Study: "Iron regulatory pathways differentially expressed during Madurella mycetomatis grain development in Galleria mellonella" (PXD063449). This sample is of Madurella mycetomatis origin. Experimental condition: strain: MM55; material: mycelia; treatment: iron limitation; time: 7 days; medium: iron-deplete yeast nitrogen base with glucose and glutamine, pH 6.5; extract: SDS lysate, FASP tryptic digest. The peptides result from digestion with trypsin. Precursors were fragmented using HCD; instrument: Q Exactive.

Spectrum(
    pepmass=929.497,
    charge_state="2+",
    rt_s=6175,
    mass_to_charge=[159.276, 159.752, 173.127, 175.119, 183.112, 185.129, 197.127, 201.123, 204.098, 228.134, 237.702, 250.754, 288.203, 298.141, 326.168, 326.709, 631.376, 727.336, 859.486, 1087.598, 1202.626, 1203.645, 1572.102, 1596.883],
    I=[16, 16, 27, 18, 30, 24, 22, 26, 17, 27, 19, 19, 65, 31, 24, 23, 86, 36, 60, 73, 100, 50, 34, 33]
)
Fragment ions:
175.119 y1 +R
288.203 y2 +L
631.376 y5 +TLE
859.486 y7 +LD
1087.598 y9 +EV
1202.626 y10 +D
201.123 b2 +LS
183.112 b2-H2O
173.127 a2
228.134 NL internal
Best match: LSLDNLDEVLDTLELR (confidence 90%)
Modified residues: none
Intensity explained: 58%
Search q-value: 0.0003
Protein: Translation initiation factor RLI1 (MMYC01_206112, A0A175VZZ2)
Location: 189-204
Protein's organism: Madurella mycetomatis
Residues the ladder does not order: L1-S2, L3-L6, E8-V9, L10-D11, T12-E14